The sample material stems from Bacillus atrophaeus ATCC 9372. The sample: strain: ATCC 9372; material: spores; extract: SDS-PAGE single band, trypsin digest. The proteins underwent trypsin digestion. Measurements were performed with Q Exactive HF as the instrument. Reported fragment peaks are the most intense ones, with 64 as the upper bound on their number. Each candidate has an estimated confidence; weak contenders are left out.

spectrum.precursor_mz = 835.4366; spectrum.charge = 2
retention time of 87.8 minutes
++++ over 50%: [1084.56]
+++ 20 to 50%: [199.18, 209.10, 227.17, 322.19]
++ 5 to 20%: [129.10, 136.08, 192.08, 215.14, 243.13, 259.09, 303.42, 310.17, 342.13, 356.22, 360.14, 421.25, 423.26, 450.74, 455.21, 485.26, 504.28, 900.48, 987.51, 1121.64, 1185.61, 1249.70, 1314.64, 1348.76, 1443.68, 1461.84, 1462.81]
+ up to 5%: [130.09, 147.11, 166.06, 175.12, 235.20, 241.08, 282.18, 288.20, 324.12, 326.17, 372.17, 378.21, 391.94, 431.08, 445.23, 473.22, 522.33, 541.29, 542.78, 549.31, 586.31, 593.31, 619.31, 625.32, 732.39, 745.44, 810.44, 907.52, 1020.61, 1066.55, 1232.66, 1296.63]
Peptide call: LLEETPSPALDSEIR, 99%
Mods: none | Precursor error: +1.0 ppm | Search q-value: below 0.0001 | Organism: Bacillus atrophaeus | Neutral mass: 1668.859 Da
Labelled peaks: y1 at 175.12; y2 at 288.20; y4 at 504.28; y5 at 619.31; y6 at 732.39; y8 at 900.48; y8(2+) at 450.74; y9 at 987.51; y10 at 1084.56; y10(2+) at 542.78; y11 at 1185.61; y11(2+) at 593.31; y12 at 1314.64; y13 at 1443.68; b2 at 227.17; b3 at 356.22; b4 at 485.26; b5 at 586.31; y10-H2O at 1066.55; y12-H2O at 1296.63; a2 at 199.18; int(LE-CO) at 215.14; int(EE-H2O) at 241.08; int(LE) at 243.13; int(EE) at 259.09; int(PAL) at 282.18; int(EET-H2O) at 342.13; int(EET) at 360.14; int(LEE) at 372.17; int(LEET) at 473.22
Probable second peptide in the scan: AHLVQTIGNTIVLYK (2+), giving y1 at 147.11; b2 at 209.10; y2 at 310.17; b3 at 322.19; b4 at 421.25; y3 at 423.26; y4 at 522.33; b5 at 549.31; y8 at 907.52; y9 at 1020.61